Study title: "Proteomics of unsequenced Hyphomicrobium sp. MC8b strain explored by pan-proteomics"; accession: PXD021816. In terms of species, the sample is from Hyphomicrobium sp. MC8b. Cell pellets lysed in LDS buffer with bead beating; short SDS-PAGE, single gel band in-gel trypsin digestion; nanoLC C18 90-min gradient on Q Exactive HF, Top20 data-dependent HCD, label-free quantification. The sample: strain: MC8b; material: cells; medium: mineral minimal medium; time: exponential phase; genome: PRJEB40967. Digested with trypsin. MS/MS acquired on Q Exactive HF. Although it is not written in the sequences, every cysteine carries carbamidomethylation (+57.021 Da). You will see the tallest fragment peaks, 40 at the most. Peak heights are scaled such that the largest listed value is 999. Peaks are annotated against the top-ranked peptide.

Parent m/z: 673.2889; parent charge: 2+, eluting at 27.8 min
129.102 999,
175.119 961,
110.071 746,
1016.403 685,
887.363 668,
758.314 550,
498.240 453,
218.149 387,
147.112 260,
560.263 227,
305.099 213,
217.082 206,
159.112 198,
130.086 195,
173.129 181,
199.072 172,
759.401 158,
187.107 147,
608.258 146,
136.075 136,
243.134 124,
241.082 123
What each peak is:
ion	m/z
y(1) +R	175.119
y(4) +HAD	498.240
y(6) +ME	758.314
y(7) +E	887.363
y(8) +E	1016.403
b(2) +ES	217.082
b(2)-H2O	199.072
int IE	243.134
H immonium	110.071
Suggested sequence: ESIEEMEHADR
Confidence: 0.99
Molecular formula: C53H84N16O23S
Cleavages seen: 6 of 10
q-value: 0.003
Measured neutral mass: 1344.563 Da
Order not fixed by the main ion series: E1-S2, M6-E7, H8-D10